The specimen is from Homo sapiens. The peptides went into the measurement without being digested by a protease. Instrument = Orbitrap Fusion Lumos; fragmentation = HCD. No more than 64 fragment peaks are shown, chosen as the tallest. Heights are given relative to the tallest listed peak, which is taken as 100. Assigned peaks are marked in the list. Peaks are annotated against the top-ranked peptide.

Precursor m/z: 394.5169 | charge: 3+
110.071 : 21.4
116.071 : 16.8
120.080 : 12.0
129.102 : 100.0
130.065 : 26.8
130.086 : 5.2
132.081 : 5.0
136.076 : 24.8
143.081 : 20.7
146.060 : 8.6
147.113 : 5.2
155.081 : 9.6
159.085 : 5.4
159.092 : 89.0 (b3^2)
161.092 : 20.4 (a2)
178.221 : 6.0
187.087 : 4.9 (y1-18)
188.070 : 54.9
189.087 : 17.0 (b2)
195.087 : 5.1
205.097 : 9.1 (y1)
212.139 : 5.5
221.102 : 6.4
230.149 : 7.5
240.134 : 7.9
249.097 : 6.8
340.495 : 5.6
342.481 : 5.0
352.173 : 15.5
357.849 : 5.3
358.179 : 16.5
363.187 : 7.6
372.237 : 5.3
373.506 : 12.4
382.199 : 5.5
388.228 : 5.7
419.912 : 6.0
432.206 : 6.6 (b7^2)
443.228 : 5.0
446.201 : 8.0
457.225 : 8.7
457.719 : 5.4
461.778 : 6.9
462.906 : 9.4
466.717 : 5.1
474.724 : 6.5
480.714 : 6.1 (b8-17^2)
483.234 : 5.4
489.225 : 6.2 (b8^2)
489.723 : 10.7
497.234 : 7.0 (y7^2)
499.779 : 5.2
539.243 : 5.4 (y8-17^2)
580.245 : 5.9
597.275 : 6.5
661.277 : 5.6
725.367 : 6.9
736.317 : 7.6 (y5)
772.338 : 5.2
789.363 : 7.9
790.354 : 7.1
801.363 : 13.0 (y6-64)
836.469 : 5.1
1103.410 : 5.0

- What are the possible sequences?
  1. STKEM[+15.9949]RNNW (near certain, 99%)

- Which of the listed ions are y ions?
  y1, y5 and y7.

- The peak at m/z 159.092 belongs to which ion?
  The peak at m/z 159.092 is assigned to b3^2, which represents the first 3 residues (STK), charge 2+.

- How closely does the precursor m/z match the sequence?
  Calc. m/z 394.5171, error -0.5 ppm.

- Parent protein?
  E3 ubiquitin-protein ligase RNF213 (RNF213, Q63HN8), residues 4669 to 4677.